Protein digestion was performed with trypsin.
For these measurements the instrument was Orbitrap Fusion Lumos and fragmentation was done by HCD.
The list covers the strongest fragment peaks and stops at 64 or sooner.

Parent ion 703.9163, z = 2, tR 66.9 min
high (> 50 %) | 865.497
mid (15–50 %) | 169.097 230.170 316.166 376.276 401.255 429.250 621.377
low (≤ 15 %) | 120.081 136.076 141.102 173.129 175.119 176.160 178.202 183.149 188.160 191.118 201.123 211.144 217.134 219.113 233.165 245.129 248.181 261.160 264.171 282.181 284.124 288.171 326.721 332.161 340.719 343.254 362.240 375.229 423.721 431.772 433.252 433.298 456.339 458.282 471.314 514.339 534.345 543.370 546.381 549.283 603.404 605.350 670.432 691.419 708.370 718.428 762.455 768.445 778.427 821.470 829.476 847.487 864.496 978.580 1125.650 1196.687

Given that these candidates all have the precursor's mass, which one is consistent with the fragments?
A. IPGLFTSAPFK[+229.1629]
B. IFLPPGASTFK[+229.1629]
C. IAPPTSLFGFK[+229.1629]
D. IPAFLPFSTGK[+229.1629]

IPAFLPFSTGK[+229.1629] (D). Per candidate, the matched b and y ions number 3 for A, 2 for B, 3 for C and 13 for D.

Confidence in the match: high, 99%
Fragment ions: 120.081: immonium F | 141.102: int(PA-CO) | 169.097: int(PA) | 183.149: a2 | 191.118: int(AF-CO) | 211.144: b2 | 217.134: int(PF-CO) | 219.113: int(AF) | 230.170: cleaved tag | 233.165: int(FL-CO) | 245.129: int(PF) | 261.160: int(FL) | 264.171: b3-H2O | 282.181: b3 | 316.166: int(PAF) | 332.161: int(PFS) | 376.276: y1 | 401.255: a4 | 429.250: b4 | 433.252: y6^2 | 433.298: y2 | 534.345: y3 | 621.377: y4 | 768.445: y5 | 847.487: y6-H2O | 865.497: y6 | 978.580: y7 | 1125.650: y8 | 1196.687: y9